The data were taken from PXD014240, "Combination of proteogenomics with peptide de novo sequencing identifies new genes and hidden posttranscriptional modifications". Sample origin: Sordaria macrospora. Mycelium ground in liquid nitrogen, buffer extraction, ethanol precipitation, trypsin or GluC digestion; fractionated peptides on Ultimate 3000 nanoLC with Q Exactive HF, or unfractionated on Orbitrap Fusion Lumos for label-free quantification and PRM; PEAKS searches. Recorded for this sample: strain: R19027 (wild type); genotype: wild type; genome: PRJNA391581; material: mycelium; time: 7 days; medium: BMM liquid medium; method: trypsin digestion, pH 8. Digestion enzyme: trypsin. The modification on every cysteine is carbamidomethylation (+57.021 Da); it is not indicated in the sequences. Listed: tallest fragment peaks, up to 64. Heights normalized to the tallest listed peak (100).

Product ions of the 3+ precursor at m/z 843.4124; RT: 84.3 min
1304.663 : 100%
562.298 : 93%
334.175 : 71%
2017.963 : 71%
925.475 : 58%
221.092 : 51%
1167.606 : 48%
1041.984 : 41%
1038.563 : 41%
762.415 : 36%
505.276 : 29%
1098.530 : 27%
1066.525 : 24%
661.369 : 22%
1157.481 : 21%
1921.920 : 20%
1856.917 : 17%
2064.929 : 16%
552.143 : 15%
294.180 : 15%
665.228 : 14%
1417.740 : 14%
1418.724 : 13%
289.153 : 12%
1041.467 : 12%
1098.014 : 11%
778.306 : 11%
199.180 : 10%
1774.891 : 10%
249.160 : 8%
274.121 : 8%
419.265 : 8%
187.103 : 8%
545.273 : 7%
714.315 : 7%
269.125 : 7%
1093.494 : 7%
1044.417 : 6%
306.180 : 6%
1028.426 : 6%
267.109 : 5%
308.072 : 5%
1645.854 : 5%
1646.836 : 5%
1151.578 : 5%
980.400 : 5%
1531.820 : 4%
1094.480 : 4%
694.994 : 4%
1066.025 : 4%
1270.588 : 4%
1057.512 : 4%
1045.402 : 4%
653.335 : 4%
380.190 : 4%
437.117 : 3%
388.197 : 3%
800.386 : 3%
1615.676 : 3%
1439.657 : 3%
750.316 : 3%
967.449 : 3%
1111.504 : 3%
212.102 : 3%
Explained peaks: 294.180 [y2 +FK]; 505.276 [y4 +PN]; 562.298 [y5 +G]; 661.369 [y6 +V]; 762.415 [y7 +T]; 925.475 [y8 +Y]; 1038.563 [y9 +I]; 1167.606 [y10 +E]; 1304.663 [y11 +H]; 1417.740 [y12 +I]; 1645.854 [y14 +DL]; 1774.891 [y15 +E]; 1921.920 [y16 +M[Oxidation]]; 1041.467 [y17++ +C]; 1098.014 [y18++ +I]; 221.092 [b2 +YG]; 334.175 [b3 +I]; 545.273 [y5-NH3]; 2017.963 [y17-CH4SO]; 2064.929 [y17-NH3]; 1066.025 [y18-CH4SO++]; 980.400 [b8-H2O]; 306.180 [a3]; 212.102 [internal PN]; 267.109 [internal HE]; 269.125 [internal GPN]; 274.121 [internal IC]; 308.072 [internal CM[Oxidation]]; 380.190 [internal IHE]; 437.117 [internal CM[Oxidation]E]; 552.143 [internal CM[Oxidation]ED]
Sequence: YGIICM[Oxidation]EDLIHEIYTVGPNFK
Chance of being right: 99%
PTMs: oxidation on M6
Bonds covered: 16 of 20
From protein: 60S ribosomal protein L7 (SMACR_02108, A0A8S8ZG88)
Location: 181-201
Protein's organism: Sordaria macrospora
Observed mass: 2527.215 Da
Order not shown by the fragments: Y1-G2, D8-L9, P18-N19, F20-K21